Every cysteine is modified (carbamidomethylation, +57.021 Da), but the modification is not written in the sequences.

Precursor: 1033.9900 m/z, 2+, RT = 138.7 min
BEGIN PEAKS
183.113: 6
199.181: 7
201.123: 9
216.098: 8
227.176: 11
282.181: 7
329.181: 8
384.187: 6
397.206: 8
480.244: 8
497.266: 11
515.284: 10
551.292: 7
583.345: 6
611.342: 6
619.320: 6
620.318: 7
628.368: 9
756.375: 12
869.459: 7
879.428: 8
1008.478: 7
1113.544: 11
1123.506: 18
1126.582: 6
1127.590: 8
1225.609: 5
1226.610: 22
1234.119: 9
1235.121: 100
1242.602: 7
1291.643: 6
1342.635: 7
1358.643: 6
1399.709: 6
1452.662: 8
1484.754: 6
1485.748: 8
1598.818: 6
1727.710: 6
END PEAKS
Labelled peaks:
y4: 551.292
y7 +AEQ: 879.428
y8 +E: 1008.478
y9 +D: 1123.506
y12 +SEI: 1452.662
y14 +DC: 1727.710
b2 +LL: 227.176
a2: 199.181
Sequence: LLLDCSEIDEAEQYVNR
Estimated confidence: 0.90
PTMs: only the fixed ones | Elemental formula: C87H139N23O33S | Calculated monoisotopic mass: 2065.9626 Da | Matched intensity: 17% | Bonds covered: 7 of 16 | Protein: COP9 signalosome complex subunit 4 (csn-4, Q9N359) | Position in protein: 166-182 | Organism: Caenorhabditis elegans

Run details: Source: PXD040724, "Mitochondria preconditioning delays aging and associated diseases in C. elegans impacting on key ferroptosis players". The origin of the sample is Caenorhabditis elegans. The sample: material: whole worms; extract: tryptic digest of worm lysate. Proteins were proteolysed with trypsin. The measurements were made on Q Exactive.